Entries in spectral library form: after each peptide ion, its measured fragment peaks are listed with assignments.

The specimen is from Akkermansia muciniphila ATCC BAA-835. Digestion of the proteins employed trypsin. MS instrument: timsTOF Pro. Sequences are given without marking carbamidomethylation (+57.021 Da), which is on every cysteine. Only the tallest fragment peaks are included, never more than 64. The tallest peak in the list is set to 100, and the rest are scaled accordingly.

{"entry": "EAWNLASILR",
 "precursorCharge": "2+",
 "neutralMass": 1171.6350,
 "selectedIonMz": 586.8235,
 "moz": [256.104,256.111,284.098,288.193,288.202,301.127,341.165,355.146,369.155,369.193,372.165,385.237,387.167,396.203,401.285,402.294,407.674,414.216,415.216,438.177,440.230,442.748,455.199,456.182,464.281,478.746,481.280,483.198,484.181,485.251,488.317,499.666,501.196,501.208,513.235,525.706,542.341,551.267,556.253,559.354,560.293,560.396,568.287,569.271,569.340,596.280,597.265,614.293,622.300,640.291,655.411,667.320,672.436,683.428,685.326,769.453,786.478,797.446,832.405,955.534,972.560,1137.600,1155.608,1172.641],
 "abundance": [4,4,3,3,5,5,2,2,10,2,4,2,10,2,2,2,2,2,3,3,2,2,2,2,2,2,3,9,5,2,46,2,1,11,2,1,2,2,2,100,2,1,3,4,4,10,8,13,5,2,2,6,44,1,6,14,65,6,1,29,33,14,12,14],
 "ion": ["","","","","y2","int(WN)","","","b3-H2O","","int(AWN)","","b3","","y3","","","","","","","","","","","","","b4-H2O","b4-NH3","int(AWNL)","y4","","","b4","","","","","","y5","","","","","","b5-H2O","b5-NH3","b5","","","y6-NH3","b6-H2O","y6","","b6","y7-NH3","y7","","","y8-NH3","y8","","","prec"]}
Confidence: 0.99

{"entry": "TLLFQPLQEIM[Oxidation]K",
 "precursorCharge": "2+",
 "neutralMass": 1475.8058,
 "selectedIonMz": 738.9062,
 "moz": [246.085,246.092,261.161,272.176,284.202,294.149,299.174,313.192,328.222,359.172,362.208,389.216,427.232,431.262,439.255,447.296,456.278,457.259,468.243,472.259,475.271,475.288,490.262,492.318,517.265,536.272,545.257,549.222,560.317,562.300,575.351,582.281,585.339,587.288,587.325,603.347,604.348,649.317,664.330,721.367,722.851,730.390,730.856,762.407,777.413,810.470,822.413,856.449,874.467,874.474,891.452,935.500,985.506,987.481,1002.526,1003.510,1006.472,1008.489,1149.588,1180.581,1262.679,1462.712,1476.731,1476.810],
 "abundance": [7,6,7,3,3,3,3,3,26,14,3,24,4,7,6,18,5,4,6,3,4,22,3,8,5,17,3,4,3,3,4,4,10,4,4,15,16,3,13,4,3,6,4,7,7,19,9,7,100,7,12,5,27,3,14,4,6,3,14,4,19,20,7,47],
 "ion": ["","","int(LF)","","","y2","","","b3","","","y6^2","","","","a4","","","int(PLQE)","","","b4","","","","y4","","","","","a5","","b5-H2O","","","b5","","","y5","","","prec-NH3^2","","","y6","y7-CH4SO","","y7-H2O","y7","","","","y8-NH3","","y8","","","","y9","","y10","","","prec"]}
Confidence: 0.99

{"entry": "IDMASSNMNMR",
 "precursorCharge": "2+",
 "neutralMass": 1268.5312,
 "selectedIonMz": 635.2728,
 "moz": [229.119,246.090,247.069,266.152,271.125,290.119,300.155,306.157,318.113,360.158,385.187,387.133,388.128,403.169,403.199,408.197,420.201,429.175,431.195,433.194,442.225,456.155,472.219,475.174,500.206,517.186,517.218,521.187,546.212,551.240,564.257,569.237,571.297,578.726,605.255,611.765,612.760,626.264,626.823,665.281,735.293,745.310,752.314,803.314,821.320,824.382,839.317,839.345,839.350,842.335,850.339,892.364,910.337,910.384,912.373,968.457,1023.391,1023.405,1041.424,1068.519,1156.453,1233.524,1252.530,1269.535],
 "abundance": [15,2,3,3,2,3,2,2,4,24,5,6,2,2,2,2,7,2,11,2,4,2,2,2,4,2,3,2,2,14,2,3,2,4,4,4,2,8,2,28,2,2,56,4,16,2,3,100,3,2,3,9,3,57,4,36,2,12,48,2,21,3,8,23],
 "ion": ["b2","int(NM)","","","","","","y2","int(DMA)","b3","","","","y3-NH3","a4","","y3","","b4","","","","","","","","","","","y4","","","","y10^2","b6","","","prec-H2O^2","","y5","y6-NH3","","y6","","","","","","y7","","b8","y8-H2O","","y8","","","","y9-H2O","y9","","y10","","","prec"]}
Confidence: 0.99